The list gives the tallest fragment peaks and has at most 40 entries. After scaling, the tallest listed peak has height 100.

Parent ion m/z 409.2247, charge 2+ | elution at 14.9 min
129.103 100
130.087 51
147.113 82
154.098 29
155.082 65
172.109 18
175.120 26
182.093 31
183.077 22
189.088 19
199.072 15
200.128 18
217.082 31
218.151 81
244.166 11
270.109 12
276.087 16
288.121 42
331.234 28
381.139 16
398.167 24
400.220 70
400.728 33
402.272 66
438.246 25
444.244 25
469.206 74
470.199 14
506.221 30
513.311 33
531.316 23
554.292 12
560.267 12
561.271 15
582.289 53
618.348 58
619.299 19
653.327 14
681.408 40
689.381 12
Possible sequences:
#1 QASEALAK, 99%
Mods: none; Formula: C34H60N10O13; Monoisotopic mass: 816.4341 Da; Intensity explained: 68%; Bonds covered: 7 of 7; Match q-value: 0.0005; Source protein: PepF, oligoendopeptidase F (pepF, Q57A02); Residues: 236-243; Stretches of unproven order: none
Annotation: 129.103 (y1-H2O), 147.113 (y1), 218.151 (y2), 469.206 (b5-H2O), 400.220 (precursor-H2O++), 402.272 (y4), 618.348 (y6), 582.289 (b6-H2O), 130.087 (y1-NH3), 288.121 (int ASE), 182.093 (b2-H2O), 217.082 (int SE), 331.234 (y3), 398.167 (b4-H2O), 531.316 (y5), 183.077 (b2-NH3), 189.088 (int SE-CO), 172.109 (a2), 199.072 (int SE-H2O), 653.327 (b7-H2O), 270.109 (b3-NH3), 689.381 (y7)

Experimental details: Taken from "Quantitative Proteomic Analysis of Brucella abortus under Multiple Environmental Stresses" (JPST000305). Source species: Brucella abortus. Conditions of this sample: strain: 104-M; material: cells. The protease used was trypsin. Instrument = Q Exactive.